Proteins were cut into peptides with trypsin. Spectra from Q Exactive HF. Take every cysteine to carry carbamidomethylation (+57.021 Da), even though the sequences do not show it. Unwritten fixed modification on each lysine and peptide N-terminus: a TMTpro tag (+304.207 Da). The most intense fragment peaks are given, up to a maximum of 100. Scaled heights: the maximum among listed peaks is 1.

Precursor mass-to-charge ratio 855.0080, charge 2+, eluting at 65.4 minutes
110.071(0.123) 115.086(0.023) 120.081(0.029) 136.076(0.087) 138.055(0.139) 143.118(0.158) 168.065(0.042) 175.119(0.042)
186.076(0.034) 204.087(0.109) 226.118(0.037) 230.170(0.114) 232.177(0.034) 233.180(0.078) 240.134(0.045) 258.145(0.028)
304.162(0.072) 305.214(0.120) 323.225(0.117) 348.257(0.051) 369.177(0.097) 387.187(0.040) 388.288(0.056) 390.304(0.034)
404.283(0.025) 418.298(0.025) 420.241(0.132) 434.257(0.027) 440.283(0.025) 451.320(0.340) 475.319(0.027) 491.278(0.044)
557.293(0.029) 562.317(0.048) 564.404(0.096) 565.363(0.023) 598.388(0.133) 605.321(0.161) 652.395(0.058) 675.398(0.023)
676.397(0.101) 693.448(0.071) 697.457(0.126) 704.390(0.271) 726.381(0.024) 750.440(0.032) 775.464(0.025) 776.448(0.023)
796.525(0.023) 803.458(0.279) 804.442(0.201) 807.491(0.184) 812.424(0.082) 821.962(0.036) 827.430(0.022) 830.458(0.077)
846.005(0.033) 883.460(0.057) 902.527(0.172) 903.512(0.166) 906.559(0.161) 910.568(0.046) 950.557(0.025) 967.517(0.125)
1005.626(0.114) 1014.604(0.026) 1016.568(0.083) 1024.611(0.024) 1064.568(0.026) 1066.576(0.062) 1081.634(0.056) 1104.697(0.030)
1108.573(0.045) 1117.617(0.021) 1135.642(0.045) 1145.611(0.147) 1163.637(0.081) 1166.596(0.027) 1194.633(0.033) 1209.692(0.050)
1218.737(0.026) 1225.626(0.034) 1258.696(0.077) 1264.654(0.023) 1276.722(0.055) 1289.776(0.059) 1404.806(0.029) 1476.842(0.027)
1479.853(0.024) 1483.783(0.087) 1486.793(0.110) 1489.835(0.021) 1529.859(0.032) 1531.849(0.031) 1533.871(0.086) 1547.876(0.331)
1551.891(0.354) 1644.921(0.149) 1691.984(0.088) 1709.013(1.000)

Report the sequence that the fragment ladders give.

For precursor m/z 855.0080 and charge 2+: neutral mass 1708.001 Da.

y series read C-terminus first; origin at water plus a proton (19.018):
y1 451.320: +432.302 = K(+304.21)
y2 564.404: +113.084 = L/I
y3 693.448: +129.044 = E
y4 807.491: +114.043 = N
y5 906.559: +99.068 = V
y6 1005.626: +99.067 = V
y7 1104.697: +99.071 = V
y8 1218.737: +114.040 = N
y9 1289.776: +71.039 = A
Last y -> MH+ (whole peptide): 419.23 = D with the terminal +304.21

From the N-terminus, the b series, with one proton (1.007) as its origin:
b1 420.241: +419.234 = D with the terminal +304.21
b2 491.278: +71.037 = A
b3 605.321: +114.043 = N
b4 704.390: +99.069 = V
b5 803.458: +99.068 = V
b6 902.527: +99.069 = V
b7 1016.568: +114.041 = N
b8 1145.611: +129.043 = E
b9 1258.696: +113.085 = L/I
From the last b ion to the whole peptide (MH+ - H2O): 432.30 = K(+304.21)

Answer: the peptide is DANVVVNELK, with calculated mass 1708.002 Da. Telling L from I takes more than these masses.

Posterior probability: 0.99
Matched peaks: [(1709.013, "prec"), (451.320, "y1"), (803.458, "b5"), (704.390, "b4"), (807.491, "y4"), (902.527, "b6"), (605.321, "b3"), (906.559, "y5"), (1145.611, "b8"), (420.241, "b1"), (305.214, "cleaved tag"), (1005.626, "y6"), (676.397, "a4"), (564.404, "y2"), (1016.568, "b7"), (1258.696, "b9"), (693.448, "y3"), (1289.776, "y9"), (491.278, "b2"), (846.005, "prec-H2O²⁺"), (1104.697, "y7"), (1218.737, "y8"), (775.464, "a5"), (1117.617, "a8")]
Another precursor seems to contribute: EQLEVYQSLGPQACSNK (3+), giving b2 562.317, y2 565.363, y3 652.395, b3 675.398, b4 804.442, y4 812.424, y5 883.460, b5 903.512, b6 1066.576, y7 1108.573, b7 1194.633